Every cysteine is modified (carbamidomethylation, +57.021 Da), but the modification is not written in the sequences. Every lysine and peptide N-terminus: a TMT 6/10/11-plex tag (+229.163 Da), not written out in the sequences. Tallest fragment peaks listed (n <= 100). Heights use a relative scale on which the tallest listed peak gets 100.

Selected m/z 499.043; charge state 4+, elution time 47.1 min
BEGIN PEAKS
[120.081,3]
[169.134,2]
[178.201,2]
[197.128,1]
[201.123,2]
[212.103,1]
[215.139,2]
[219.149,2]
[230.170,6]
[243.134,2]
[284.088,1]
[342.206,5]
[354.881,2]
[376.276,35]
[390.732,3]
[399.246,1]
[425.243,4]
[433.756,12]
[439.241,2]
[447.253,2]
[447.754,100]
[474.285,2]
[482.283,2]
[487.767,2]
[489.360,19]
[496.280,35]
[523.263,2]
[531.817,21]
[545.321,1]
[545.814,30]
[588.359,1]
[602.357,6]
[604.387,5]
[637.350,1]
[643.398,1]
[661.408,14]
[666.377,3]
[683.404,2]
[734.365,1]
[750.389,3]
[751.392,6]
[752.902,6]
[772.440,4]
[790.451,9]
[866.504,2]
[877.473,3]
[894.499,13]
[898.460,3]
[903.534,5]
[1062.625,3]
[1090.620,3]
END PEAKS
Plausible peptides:
1. ARPEPNPVIEGDLK (99%)
Chemical formula: C83[13C]8H151N21[15N]2O26 | Calculated mass: 1992.1410 Da | Intensity explained: 81% | Bonds covered: 10 of 13 | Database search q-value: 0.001 | Organism: Mus musculus | Residues the ladder does not order: A1-E4
What each peak is: 447.75 is b(6)++; 376.28 is y(1); 496.28 is b(7)++; 545.81 is b(8)++; 489.36 is y(2); 661.41 is y(4); 894.50 is b(6); 790.45 is y(5); 602.36 is b(9)++; 230.17 is cleaved tag; 752.90 is b(12)++; 903.53 is y(6); 342.21 is b(4)++; 604.39 is y(3); 772.44 is y(5)-H2O; 390.73 is b(5)++; 1062.63 is a(8); 1090.62 is b(8); 666.38 is b(4)-NH3; 877.47 is b(6)-NH3; 215.14 is int IE-CO; 169.13 is int PV-CO; 683.40 is b(4); 439.24 is b(6)-NH3++; 866.50 is a(6); 487.77 is b(7)-NH3++; 243.13 is int IE; 643.40 is y(4)-H2O; 212.10 is int PN; 197.13 is int PV

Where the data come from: Taxon: Mus musculus. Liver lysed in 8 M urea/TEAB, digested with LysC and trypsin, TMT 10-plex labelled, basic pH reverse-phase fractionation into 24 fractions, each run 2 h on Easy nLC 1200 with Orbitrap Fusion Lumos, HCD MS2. Sample conditions: run type: fraction series; material: liver; genotype: Hlcs floxed; time: 24 h fasted; tmt mix: eGFP-injected control and iCre-injected Hlcs liver knockout; fraction: 16. Enzymatic digestion was performed using trypsin. Spectra from Orbitrap Fusion Lumos, fragmentation method HCD.